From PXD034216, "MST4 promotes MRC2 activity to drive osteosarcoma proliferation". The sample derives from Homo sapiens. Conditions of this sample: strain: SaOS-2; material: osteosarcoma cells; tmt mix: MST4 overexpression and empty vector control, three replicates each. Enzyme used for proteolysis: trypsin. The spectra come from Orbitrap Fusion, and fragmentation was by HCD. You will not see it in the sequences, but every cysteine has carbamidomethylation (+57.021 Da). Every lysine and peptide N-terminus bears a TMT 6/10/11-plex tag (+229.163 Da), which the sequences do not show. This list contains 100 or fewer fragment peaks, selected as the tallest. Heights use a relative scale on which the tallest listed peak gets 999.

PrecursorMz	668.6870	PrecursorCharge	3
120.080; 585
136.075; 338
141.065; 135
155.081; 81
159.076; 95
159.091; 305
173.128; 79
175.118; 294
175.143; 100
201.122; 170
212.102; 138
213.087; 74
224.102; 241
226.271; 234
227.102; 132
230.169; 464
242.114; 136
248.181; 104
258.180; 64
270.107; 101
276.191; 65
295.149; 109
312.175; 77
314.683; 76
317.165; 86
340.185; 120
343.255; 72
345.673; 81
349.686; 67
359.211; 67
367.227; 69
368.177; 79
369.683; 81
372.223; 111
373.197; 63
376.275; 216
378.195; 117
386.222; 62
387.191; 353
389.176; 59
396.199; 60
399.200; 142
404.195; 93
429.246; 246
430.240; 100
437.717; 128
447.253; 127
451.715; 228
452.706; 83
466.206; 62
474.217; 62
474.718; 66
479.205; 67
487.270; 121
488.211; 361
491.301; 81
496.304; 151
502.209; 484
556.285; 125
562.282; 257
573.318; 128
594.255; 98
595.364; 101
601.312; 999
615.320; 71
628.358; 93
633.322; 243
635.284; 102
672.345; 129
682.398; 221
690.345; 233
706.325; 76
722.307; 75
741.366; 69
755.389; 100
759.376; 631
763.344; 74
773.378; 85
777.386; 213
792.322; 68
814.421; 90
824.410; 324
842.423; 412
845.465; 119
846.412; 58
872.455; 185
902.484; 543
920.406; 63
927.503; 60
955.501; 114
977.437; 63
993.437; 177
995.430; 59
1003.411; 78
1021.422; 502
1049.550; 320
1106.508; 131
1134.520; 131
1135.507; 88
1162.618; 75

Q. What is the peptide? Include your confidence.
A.
1. EAGNPGSLFGYSVALHR - 0.99

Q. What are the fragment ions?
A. 175.118 (y1), 312.175 (y2), 496.304 (y4), 595.364 (y5), 682.398 (y6), 845.465 (y7), 902.484 (y8), 1049.550 (y9), 1162.618 (y10), 359.211 (b1), 487.270 (b3), 601.312 (b4), 755.389 (b6), 842.423 (b7), 955.501 (b8), 295.149 (y2-NH3), 814.421 (y16-H2O++), 824.410 (b7-H2O), 573.318 (a4), 927.503 (a8), 224.102 (int(PGS-H2O)), 242.114 (int(PGS)), 120.080 (immonium F), 136.075 (immonium Y), 230.169 (cleaved tag)

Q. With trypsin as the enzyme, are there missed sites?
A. None were missed.

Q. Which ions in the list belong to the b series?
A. b1, b3, b4, b6, b7 and b8.

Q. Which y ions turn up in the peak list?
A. y1, y2, y4, y5, y6, y7, y8, y9 and y10.

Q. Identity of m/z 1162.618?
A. You are looking at y10 at m/z 1162.618, which corresponds to the last 10 residues (LFGYSVALHR), charge 1+.